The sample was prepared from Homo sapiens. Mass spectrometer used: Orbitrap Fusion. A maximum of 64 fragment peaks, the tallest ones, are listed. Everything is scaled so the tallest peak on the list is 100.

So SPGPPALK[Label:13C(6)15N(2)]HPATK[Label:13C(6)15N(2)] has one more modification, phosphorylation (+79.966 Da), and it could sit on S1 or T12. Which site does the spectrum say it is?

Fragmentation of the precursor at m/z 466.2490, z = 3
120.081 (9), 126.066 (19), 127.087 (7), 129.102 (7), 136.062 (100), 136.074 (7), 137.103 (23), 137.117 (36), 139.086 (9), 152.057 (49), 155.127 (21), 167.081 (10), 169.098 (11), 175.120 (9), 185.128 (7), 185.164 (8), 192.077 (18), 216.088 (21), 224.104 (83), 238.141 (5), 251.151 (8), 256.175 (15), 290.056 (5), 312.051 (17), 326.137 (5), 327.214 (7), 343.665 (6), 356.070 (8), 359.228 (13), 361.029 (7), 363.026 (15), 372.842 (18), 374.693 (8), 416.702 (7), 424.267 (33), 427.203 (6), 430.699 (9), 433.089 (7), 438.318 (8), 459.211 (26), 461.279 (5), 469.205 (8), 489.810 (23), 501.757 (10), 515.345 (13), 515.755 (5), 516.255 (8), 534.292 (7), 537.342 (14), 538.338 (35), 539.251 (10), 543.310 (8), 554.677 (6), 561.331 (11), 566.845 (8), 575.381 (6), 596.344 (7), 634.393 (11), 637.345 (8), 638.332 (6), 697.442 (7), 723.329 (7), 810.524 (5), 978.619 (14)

The fragment evidence, y4 at 424.267, y9^2 at 489.810 and y10^2 at 538.338, agrees with S1 but not with T12. The site is S1, and the peptide is written S[Phospho]PGPPALK[Label:13C(6)15N(2)]HPATK[Label:13C(6)15N(2)].

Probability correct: 99%
Fragment assignments: y2-NH3^2 120.08 | y1-H2O 137.12 | y1 155.13 | b2-H3PO4 167.08 | b3-H3PO4 224.10 | y2 256.18 | y3 327.21 | y10^3 359.23 | y4 424.27 | y9^2 489.81 | internal-PPALK[Label:13C(6)15N(2)] 515.35 | y10^2 538.34 | y5-H2O 543.31 | y5 561.33 | y11^2 566.85 | y6 697.44 | y7 810.52 | y9 978.62